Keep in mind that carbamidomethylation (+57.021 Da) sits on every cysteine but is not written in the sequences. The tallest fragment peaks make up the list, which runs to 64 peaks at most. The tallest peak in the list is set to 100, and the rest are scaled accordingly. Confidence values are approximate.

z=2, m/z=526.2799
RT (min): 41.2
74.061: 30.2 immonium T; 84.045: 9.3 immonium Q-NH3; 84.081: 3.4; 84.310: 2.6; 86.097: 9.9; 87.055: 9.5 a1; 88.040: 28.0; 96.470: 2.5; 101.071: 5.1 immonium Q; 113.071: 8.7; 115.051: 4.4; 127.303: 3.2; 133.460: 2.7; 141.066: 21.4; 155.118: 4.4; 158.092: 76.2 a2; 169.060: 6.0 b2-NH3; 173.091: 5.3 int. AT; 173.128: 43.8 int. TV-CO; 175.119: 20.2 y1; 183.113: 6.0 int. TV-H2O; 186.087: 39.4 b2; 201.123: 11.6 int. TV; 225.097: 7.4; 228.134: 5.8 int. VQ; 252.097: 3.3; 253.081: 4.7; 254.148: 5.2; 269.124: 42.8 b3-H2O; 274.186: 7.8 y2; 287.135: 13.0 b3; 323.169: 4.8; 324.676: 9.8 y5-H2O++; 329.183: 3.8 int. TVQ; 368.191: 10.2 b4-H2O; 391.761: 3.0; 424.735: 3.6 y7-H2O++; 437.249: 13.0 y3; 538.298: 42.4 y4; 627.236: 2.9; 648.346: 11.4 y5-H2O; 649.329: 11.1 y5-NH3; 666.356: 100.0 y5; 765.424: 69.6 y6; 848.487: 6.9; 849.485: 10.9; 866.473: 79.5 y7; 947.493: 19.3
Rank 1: NATVQTYVR
Posterior probability: 99%
Chemical formula: C45H74N14O15
Monoisotopic mass: 1050.5458 Da
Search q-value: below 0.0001
From protein: Elongation factor Ts (tsf, A0ABM5LWE4)
Residues: 261-269
Neutral mass: 1050.545 Da
Order not fixed by the main ion series: N1-A2

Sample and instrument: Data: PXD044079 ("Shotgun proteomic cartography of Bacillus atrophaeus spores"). The sample was sourced from Bacillus atrophaeus ATCC 9372. The sample: strain: ATCC 9372; material: spores; extract: SDS-PAGE single band, trypsin digest. Protease for the digest: trypsin. MS/MS acquired on Q Exactive HF.